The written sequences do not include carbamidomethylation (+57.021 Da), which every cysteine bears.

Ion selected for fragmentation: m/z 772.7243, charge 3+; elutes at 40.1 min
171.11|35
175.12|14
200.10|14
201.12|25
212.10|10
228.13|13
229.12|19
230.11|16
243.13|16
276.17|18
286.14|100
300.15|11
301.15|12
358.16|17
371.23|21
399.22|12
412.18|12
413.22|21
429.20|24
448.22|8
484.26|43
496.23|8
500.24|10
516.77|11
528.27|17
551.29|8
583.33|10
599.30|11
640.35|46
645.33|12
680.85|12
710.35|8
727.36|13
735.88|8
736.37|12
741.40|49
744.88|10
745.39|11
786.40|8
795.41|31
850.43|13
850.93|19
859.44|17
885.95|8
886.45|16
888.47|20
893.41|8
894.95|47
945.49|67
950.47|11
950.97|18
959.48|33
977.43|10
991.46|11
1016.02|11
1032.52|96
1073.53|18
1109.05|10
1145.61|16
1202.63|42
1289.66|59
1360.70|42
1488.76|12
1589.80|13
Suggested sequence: VADLEAQTQASGLSGFTGVAHTR - confident
PTMs: none
Chemical formula: C98H158N30O35
Monoisotopic mass: 2315.1506 Da
Backbone bonds with an ion: 22 of 22
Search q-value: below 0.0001
Measured neutral mass: 2315.151 Da
Order not fixed by the main ion series: none
Annotated peaks: 175.12 is y1, 276.17 is y2, 413.22 is y3, 484.26 is y4, 583.33 is y5, 640.35 is y6, 741.40 is y7, 888.47 is y8, 945.49 is y9, 1032.52 is y10, 516.77 is y10++, 1145.61 is y11, 1202.63 is y12, 1289.66 is y13, 645.33 is y13++, 1360.70 is y14, 680.85 is y14++, 1488.76 is y15, 744.88 is y15++, 1589.80 is y16, 795.41 is y16++, 859.44 is y17++, 894.95 is y18++, 959.48 is y19++, 1016.02 is y20++, 1073.53 is y21++, 1109.05 is y22++, 171.11 is b2, 286.14 is b3, 399.22 is b4, 528.27 is b5, 599.30 is b6, 727.36 is b7, 735.88 is y15-H2O++, 736.37 is y15-NH3++, 786.40 is y16-H2O++, 850.43 is y17-H2O++, 850.93 is y17-NH3++, 885.95 is y18-H2O++, 886.45 is y18-NH3++, 950.47 is y19-H2O++, 950.97 is y19-NH3++, 371.23 is a4, 200.10 is int. AQ, 201.12 is int. LS, 212.10 is int. QT-H2O, 228.13 is int. GVA, 229.12 is int. DL, 230.11 is int. QT, 243.13 is int. LE, 300.15 is int. ADL, 301.15 is int. AQT, 358.16 is int. DLE, 429.20 is int. ADLE, 745.39 is y15++ isotope

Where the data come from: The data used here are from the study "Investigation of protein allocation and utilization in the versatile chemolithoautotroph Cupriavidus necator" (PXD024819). Sample species: Cupriavidus necator H16. Recorded for this sample: strain: H16 (DSM 428); genome: GCA_000009285.2; material: whole cells; setting: chemostat steady state; medium: minimal medium, ammonium limitation (fructose carbon source); dilution rate: 0.25 per hour. Digestion of the proteins employed trypsin. Fragmentation by HCD; spectra measured on Q Exactive HF.